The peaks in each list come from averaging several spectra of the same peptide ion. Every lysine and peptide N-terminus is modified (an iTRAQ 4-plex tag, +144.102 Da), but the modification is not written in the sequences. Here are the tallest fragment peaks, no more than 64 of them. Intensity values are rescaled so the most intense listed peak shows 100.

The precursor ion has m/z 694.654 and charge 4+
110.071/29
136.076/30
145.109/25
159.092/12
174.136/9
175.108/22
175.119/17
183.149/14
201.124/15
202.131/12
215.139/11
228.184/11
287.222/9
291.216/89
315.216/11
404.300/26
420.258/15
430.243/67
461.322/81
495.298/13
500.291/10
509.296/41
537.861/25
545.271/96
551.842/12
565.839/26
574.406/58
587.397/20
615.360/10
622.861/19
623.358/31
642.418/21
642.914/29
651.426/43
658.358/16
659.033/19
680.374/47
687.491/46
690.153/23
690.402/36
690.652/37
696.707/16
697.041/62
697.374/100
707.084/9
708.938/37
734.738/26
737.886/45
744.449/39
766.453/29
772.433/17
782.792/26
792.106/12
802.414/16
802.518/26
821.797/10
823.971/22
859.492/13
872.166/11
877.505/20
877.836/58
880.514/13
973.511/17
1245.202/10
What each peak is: 291.22 y1 +K | 404.30 y2 +L | 461.32 y3 +G | 574.41 y4 +L | 687.49 y5 +I | 802.52 y6 +D | 537.86 y7²⁺ +K | 587.40 y8²⁺ +V | 651.43 y9²⁺ +Q | 708.94 y10²⁺ +D | 766.45 y11²⁺ +D | 744.45 y16³⁺ | 782.79 y17³⁺ +D | 202.13 b1 +G | 315.22 b2 +L | 430.24 b3 +D | 545.27 b4 +D | 658.36 b5 +L | 509.30 b7²⁺ +SK | 565.84 b8²⁺ +L | 622.86 b9²⁺ +N | 680.37 b10²⁺ +D | 737.89 b11²⁺ +D | 697.04 b15³⁺ | 734.74 b16³⁺ +I | 772.43 b17³⁺ +L | 642.42 y9-H2O²⁺ | 642.91 y9-NH3²⁺ | 500.29 b7-H2O²⁺ | 174.14 a1 | 287.22 a2 | 690.15 precursor-H2O⁴⁺ | 690.40 precursor-NH3⁴⁺ | 201.12 LS internal | 615.36 KLND internal | 145.11 whole tag | 690.65 precursor-NH3⁴⁺ iso1 | 697.37 b15³⁺ iso1
Potential peptides:
- GLDDLSKLNDDQVKDILGLK (0.99)
Elemental formula: C111[13C]12H211N29[15N]4O38; Calculated mass: 2774.5877 Da; Cleavages seen: 18 of 19; From protein: Endoplasmic reticulum-resident calcium binding protein (ERC, Q8IIR7); Protein's organism: Plasmodium falciparum

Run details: The sample was prepared from Plasmodium falciparum. The peptide ions were fragmented by HCD.